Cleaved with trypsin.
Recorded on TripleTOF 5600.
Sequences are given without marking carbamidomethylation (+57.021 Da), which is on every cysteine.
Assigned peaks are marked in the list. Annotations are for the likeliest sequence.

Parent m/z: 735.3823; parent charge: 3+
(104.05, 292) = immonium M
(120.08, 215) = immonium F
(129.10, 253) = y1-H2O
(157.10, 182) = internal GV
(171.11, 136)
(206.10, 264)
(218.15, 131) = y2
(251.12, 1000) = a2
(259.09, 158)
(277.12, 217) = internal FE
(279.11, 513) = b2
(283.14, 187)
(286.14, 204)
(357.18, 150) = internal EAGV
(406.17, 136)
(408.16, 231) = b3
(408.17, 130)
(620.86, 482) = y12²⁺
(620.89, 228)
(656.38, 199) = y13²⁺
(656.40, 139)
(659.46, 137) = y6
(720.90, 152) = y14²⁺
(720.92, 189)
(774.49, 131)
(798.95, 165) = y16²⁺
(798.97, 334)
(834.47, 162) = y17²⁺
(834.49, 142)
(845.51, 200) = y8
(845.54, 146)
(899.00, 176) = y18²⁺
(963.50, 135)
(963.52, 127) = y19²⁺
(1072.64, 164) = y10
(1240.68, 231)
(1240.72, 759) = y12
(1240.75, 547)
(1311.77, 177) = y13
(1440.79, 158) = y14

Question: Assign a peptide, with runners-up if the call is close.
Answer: MFEEAGVEAPANLADLKTVAK (0.99)

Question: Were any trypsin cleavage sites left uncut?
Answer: Missed sites: 1, after K17.